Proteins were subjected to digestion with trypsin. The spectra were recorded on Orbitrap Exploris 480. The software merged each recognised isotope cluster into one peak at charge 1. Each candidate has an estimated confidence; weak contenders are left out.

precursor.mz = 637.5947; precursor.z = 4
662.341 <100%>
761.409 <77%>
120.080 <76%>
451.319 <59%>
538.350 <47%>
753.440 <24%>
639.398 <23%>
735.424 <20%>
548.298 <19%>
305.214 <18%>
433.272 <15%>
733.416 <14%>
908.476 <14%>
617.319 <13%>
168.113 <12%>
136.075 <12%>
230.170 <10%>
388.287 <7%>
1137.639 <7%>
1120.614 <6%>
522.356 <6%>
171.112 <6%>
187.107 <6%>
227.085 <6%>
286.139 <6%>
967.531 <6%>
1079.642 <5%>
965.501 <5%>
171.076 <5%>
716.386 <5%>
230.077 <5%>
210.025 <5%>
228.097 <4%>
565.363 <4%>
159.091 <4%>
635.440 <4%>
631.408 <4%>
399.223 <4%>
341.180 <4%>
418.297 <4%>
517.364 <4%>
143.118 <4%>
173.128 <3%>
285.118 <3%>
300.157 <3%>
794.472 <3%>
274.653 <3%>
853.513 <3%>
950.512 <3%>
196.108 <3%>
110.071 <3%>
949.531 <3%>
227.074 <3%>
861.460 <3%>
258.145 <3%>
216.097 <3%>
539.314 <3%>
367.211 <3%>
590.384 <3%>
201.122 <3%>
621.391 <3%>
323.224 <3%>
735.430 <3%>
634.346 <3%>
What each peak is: y1 +K(tmtpro) (451.319); y2 +S (538.350); y3 +T (639.398); y4 +N (753.440); y6 +DV (967.531); y8 +GL (1137.639); b1 +(tmtpro)-Q (433.272); b2 +D (548.298); b3 +N (662.341); b4 +V (761.409); b5 +F (908.476); b6 +G (965.501); y3-H2O (621.391); y4-H2O (735.430); y6-H2O (949.531); y6-NH3 (950.512); y8-NH3 (1120.614); a3 (634.346); a4 (733.416); internal LG-CO (143.118); internal LG (171.112); internal SL-CO (173.128); internal SL (201.122); internal NT (216.097); internal DN (230.077); internal SLG (258.145); internal GLD (286.139); internal LGLD (399.223); immonium F (120.080); tag ion (305.214)
Possible sequences:
* (tmtpro)-QDNVFGSGTSLGLDVNTSK(tmtpro) [0.99]
Mods: a TMTpro tag on the N-terminus and a TMTpro tag on K19
Chemical formula: C97[13C]14H181N25[15N]4O38
Mass error: +0.9 ppm
Matched intensity: 75%
Cleavages seen: 12 of 18
Observed mass: 2546.350 Da
Residues whose order the peaks leave open: S7-L11, G12-L13, D14-V15